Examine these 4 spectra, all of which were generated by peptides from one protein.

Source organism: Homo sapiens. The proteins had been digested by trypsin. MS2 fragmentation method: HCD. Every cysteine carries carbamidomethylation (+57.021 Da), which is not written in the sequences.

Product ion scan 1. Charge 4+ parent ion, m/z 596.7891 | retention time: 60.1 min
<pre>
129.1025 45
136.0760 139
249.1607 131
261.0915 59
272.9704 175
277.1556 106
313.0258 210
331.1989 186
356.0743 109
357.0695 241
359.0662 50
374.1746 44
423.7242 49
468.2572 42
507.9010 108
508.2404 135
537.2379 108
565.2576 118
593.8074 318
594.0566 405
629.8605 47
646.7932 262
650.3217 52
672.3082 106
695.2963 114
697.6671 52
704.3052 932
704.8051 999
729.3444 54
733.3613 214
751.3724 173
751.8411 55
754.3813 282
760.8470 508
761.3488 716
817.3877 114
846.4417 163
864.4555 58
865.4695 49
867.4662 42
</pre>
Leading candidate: YLMELTLIDYDM[+15.9949]VHYHPSK
Est. probability: 0.99
Peak annotations:
<pre>
129.1025 45 [y1-H2O]
136.0760 139 [imm(Y)]
249.1607 131 [a2]
261.0915 59 [int. ME]
272.9704 175 [unknown]
277.1556 106 [b2]
313.0258 210 [unknown]
331.1989 186 [y3]
356.0743 109 [unknown]
357.0695 241 [unknown]
359.0662 50 [unknown]
374.1746 44 [int. LME]
423.7242 49 [unknown]
468.2572 42 [y4]
507.9010 108 [unknown]
508.2404 135 [unknown]
537.2379 108 [b4]
565.2576 118 [y9 2+]
593.8074 318 [unknown]
594.0566 405 [unknown]
629.8605 47 [unknown]
646.7932 262 [y10 2+]
650.3217 52 [b5]
672.3082 106 [y11-CH4SO 2+]
695.2963 114 [y11-H2O 2+]
697.6671 52 [unknown]
704.3052 932 [y11 2+]
704.8051 999 [y11 2+ iso1]
729.3444 54 [unknown]
733.3613 214 [b6-H2O]
751.3724 173 [b6]
751.8411 55 [y12-H2O 2+]
754.3813 282 [unknown]
760.8470 508 [y12 2+]
761.3488 716 [y12 2+ iso1]
817.3877 114 [y13 2+]
846.4417 163 [b7-H2O]
864.4555 58 [b7]
865.4695 49 [unknown]
867.4662 42 [unknown]
</pre>

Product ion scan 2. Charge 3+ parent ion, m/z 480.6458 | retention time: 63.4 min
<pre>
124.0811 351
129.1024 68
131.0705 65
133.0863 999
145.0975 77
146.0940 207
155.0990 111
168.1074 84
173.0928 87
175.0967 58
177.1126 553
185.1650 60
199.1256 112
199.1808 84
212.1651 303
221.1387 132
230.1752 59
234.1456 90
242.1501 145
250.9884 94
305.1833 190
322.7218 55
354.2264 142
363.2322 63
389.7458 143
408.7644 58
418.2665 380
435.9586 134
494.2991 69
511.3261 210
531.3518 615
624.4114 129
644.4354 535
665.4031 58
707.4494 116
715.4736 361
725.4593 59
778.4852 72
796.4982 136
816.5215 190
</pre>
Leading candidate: LQLVGITALLLASK
Est. probability: 0.99
Peak annotations:
<pre>
124.0811 351 [unknown]
129.1024 68 [y1-H2O]
131.0705 65 [unknown]
133.0863 999 [unknown]
145.0975 77 [int. TA-CO]
146.0940 207 [unknown]
155.0990 111 [unknown]
168.1074 84 [unknown]
173.0928 87 [int. TA]
175.0967 58 [unknown]
177.1126 553 [unknown]
185.1650 60 [unknown]
199.1256 112 [unknown]
199.1808 84 [unknown]
212.1651 303 [unknown]
221.1387 132 [unknown]
230.1752 59 [unknown]
234.1456 90 [y2]
242.1501 145 [b2]
250.9884 94 [unknown]
305.1833 190 [y3]
322.7218 55 [y6 2+]
354.2264 142 [unknown]
363.2322 63 [unknown]
389.7458 143 [unknown]
408.7644 58 [y8 2+]
418.2665 380 [y4]
435.9586 134 [unknown]
494.2991 69 [b5-NH3]
511.3261 210 [b5]
531.3518 615 [y5]
624.4114 129 [b6]
644.4354 535 [y6]
665.4031 58 [unknown]
707.4494 116 [b7-H2O]
715.4736 361 [y7]
725.4593 59 [b7]
778.4852 72 [b8-H2O]
796.4982 136 [b8]
816.5215 190 [y8]
</pre>

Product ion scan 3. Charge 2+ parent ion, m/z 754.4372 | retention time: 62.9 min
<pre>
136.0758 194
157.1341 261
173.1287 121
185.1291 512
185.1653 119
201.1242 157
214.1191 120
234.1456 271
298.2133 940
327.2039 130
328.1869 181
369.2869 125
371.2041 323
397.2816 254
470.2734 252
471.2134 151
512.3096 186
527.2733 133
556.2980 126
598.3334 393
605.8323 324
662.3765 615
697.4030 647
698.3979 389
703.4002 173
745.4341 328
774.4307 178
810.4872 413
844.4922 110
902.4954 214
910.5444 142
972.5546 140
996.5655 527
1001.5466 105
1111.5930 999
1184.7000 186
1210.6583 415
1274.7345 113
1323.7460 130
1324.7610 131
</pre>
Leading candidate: AILVDWLVQVHSK
Est. probability: 0.99
Peak annotations:
<pre>
136.0758 194 [unknown]
157.1341 261 [a2]
173.1287 121 [unknown]
185.1291 512 [b2]
185.1653 119 [unknown]
201.1242 157 [unknown]
214.1191 120 [unknown]
234.1456 271 [y2]
298.2133 940 [b3]
327.2039 130 [int. VQV]
328.1869 181 [int. LVD]
369.2869 125 [a4]
371.2041 323 [y3]
397.2816 254 [b4]
470.2734 252 [y4]
471.2134 151 [unknown]
512.3096 186 [b5]
527.2733 133 [unknown]
556.2980 126 [y9 2+]
598.3334 393 [y5]
605.8323 324 [y10 2+]
662.3765 615 [y11 2+]
697.4030 647 [y6]
698.3979 389 [unknown]
703.4002 173 [unknown]
745.4341 328 [precursor-H2O 2+]
774.4307 178 [unknown]
810.4872 413 [y7]
844.4922 110 [unknown]
902.4954 214 [unknown]
910.5444 142 [b8]
972.5546 140 [unknown]
996.5655 527 [y8]
1001.5466 105 [unknown]
1111.5930 999 [y9]
1184.7000 186 [unknown]
1210.6583 415 [y10]
1274.7345 113 [b11]
1323.7460 130 [y11]
1324.7610 131 [unknown]
</pre>

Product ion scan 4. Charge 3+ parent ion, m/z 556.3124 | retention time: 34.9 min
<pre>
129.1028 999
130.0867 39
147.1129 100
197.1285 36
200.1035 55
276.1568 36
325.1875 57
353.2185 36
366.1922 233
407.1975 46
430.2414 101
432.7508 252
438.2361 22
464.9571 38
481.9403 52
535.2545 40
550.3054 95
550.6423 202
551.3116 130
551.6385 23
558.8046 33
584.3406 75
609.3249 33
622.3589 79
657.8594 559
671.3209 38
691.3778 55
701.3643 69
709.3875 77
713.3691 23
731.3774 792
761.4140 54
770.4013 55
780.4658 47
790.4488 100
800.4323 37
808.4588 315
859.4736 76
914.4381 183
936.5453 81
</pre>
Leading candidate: [-17.0265]-QLKPTASVKPVQMEK
Est. probability: 0.99
Peak annotations:
<pre>
129.1028 999 [y1-H2O]
130.0867 39 [y1-NH3]
147.1129 100 [y1]
197.1285 36 [a2]
200.1035 55 [unknown]
276.1568 36 [y2]
325.1875 57 [int. PVQ]
353.2185 36 [b3]
366.1922 233 [y6 2+]
407.1975 46 [y3]
430.2414 101 [y7 2+]
432.7508 252 [unknown]
438.2361 22 [unknown]
464.9571 38 [unknown]
481.9403 52 [unknown]
535.2545 40 [y4]
550.3054 95 [precursor-H2O 3+]
550.6423 202 [precursor-NH3 3+]
551.3116 130 [unknown]
551.6385 23 [unknown]
558.8046 33 [y10 2+]
584.3406 75 [int. PTASVK]
609.3249 33 [y11 2+]
622.3589 79 [b6]
657.8594 559 [y12 2+]
671.3209 38 [unknown]
691.3778 55 [b7-H2O]
701.3643 69 [unknown]
709.3875 77 [b7]
713.3691 23 [y6-H2O]
731.3774 792 [y6]
761.4140 54 [unknown]
770.4013 55 [unknown]
780.4658 47 [a8]
790.4488 100 [b8-H2O]
800.4323 37 [unknown]
808.4588 315 [b8]
859.4736 76 [y7]
914.4381 183 [unknown]
936.5453 81 [b9]
</pre>

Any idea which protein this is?
G2/mitotic-specific cyclin-B2 (CCNB2, O95067).

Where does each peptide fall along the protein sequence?
QLKPTASVKPVQMEK (71-85), AILVDWLVQVHSK (167-179), LQLVGITALLLASK (208-221), YLMELTLIDYDMVHYHPSK (289-307).

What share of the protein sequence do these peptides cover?
Coverage: 61 of 398 residues, 15%.